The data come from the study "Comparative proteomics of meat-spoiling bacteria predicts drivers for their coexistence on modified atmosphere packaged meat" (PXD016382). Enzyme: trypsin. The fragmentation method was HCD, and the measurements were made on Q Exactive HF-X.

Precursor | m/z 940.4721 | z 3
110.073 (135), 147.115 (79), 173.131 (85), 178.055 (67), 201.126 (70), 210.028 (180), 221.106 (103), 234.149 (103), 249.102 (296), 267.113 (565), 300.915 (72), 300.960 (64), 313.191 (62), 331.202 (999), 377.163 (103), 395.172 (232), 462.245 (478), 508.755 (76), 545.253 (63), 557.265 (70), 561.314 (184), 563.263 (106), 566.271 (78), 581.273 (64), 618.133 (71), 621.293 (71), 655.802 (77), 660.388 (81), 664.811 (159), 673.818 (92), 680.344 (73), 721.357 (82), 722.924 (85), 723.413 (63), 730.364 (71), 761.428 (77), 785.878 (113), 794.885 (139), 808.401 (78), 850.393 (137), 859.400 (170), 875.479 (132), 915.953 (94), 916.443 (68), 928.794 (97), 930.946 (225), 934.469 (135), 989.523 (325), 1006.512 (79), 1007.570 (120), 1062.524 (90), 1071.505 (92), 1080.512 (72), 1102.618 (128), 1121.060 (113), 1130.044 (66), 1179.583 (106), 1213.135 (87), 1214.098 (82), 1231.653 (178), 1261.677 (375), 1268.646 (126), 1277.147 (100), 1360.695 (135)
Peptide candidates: {"EHQSVVQHAN(deam)GASLEEINNTVVMPSK": "high, 98%"}
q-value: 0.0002
Source protein: Divalent metal cation transporter MntH (mntH, A0A1D2KA37)
Residues: 9-34
Neutral mass: 2818.394 Da
Residues whose order the peaks leave open: E1-H2, S4-V5, H8-A9, G11-S13
Annotation: imm. H = 110.073 | y1 = 147.115 | SL-28 internal = 173.131 | SL internal = 201.126 | y2 = 234.149 | b2-18 = 249.102 | b2 = 267.113 | y3-18 = 313.191 | y3 = 331.202 | b3-18 = 377.163 | b3 = 395.172 | y4 = 462.245 | b9(2+) = 508.755 | b10-18(2+) = 557.265 | y5 = 561.314 | b5-18 = 563.263 | b10(2+) = 566.271 | b5 = 581.273 | b12-18(2+) = 621.293 | y6 = 660.388 | b13-18(2+) = 664.811 | b13(2+) = 673.818 | b6 = 680.344 | b14-18(2+) = 721.357 | b14(2+) = 730.364 | y7 = 761.428 | b15-18(2+) = 785.878 | b15(2+) = 794.885 | b7 = 808.401 | b16-18(2+) = 850.393 | b16(2+) = 859.400 | y8 = 875.479 | b17(2+) = 915.953 | parent-18(3+) = 934.469 | y9 = 989.523 | y19(2+) = 1006.512 | b20-18(2+) = 1071.505 | b20(2+) = 1080.512 | y10 = 1102.618 | b21(2+) = 1130.044 | b22(2+) = 1179.583 | y23(2+) = 1213.135 | y11 = 1231.653 | y24-17(2+) = 1268.646 | y24(2+) = 1277.147 | y12 = 1360.695